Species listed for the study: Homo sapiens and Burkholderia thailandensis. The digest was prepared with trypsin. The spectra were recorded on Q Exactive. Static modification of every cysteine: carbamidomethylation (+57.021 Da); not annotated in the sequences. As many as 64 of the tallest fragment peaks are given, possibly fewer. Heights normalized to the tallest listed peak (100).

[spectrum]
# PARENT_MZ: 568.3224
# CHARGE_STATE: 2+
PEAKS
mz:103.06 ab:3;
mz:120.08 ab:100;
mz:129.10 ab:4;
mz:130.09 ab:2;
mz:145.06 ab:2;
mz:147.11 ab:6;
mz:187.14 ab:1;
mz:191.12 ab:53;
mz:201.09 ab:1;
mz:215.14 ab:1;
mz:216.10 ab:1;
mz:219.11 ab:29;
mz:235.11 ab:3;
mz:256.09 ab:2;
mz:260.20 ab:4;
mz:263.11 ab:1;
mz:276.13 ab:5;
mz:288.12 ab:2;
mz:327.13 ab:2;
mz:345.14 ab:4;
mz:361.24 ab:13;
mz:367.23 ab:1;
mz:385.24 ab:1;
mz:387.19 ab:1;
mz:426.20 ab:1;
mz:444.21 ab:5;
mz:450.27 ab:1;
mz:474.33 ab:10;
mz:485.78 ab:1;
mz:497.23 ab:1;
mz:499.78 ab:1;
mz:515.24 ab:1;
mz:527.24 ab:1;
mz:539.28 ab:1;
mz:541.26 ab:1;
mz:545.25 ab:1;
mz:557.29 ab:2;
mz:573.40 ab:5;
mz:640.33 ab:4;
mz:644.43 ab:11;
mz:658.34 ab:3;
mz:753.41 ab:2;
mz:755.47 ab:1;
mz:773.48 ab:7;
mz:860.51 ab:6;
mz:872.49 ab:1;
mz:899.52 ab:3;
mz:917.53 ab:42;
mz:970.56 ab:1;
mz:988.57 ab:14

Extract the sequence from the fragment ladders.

Precursor record: m/z 568.3224 | charge 2+ | neutral mass 1134.630 Da.

y ladder, read from the C-terminal end, beginning with water plus a proton (19.018):
y1 147.11: +128.09 = K
y2 260.20: +113.09 = L/I
y3 361.24: +101.04 = T
y4 474.33: +113.09 = L/I
y5 573.40: +99.07 = V
y6 644.43: +71.03 = A
y7 773.48: +129.05 = E
y8 860.51: +87.03 = S
y9 917.53: +57.02 = G
y10 988.57: +71.04 = A
From the final y ion to the whole peptide (MH+): 147.07 = F

b series, read from the N-terminus, starting from a proton (1.007):
b2 219.11: +218.10 = tentatively A + F, order unknown
b3 276.13: +57.02 = G

The matched peptide is FAGSEAVITLK, calculated mass 1134.628 Da. Telling L from I takes more than these masses.

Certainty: confident, 99%
Fragment ions: immonium F = 120.08, y(1)-H2O = 129.10, y(1)-NH3 = 130.09, internal GS = 145.06, y(1) = 147.11, internal IT-CO = 187.14, a(2) = 191.12, internal EA = 201.09, internal IT = 215.14, internal AGS = 216.10, b(2) = 219.11, y(2) = 260.20, b(3) = 276.13, internal SEA = 288.12, internal AGSE = 345.14, y(3) = 361.24, internal AVIT = 385.24, internal SEAV = 387.19, y(9)-H2O++ = 450.27, y(4) = 474.33, y(10)-H2O++ = 485.78, y(5) = 573.40, y(6) = 644.43, y(7)-H2O = 755.47, y(7) = 773.48, y(8) = 860.51, y(9)-H2O = 899.52, y(9) = 917.53, y(10)-H2O = 970.56, y(10) = 988.57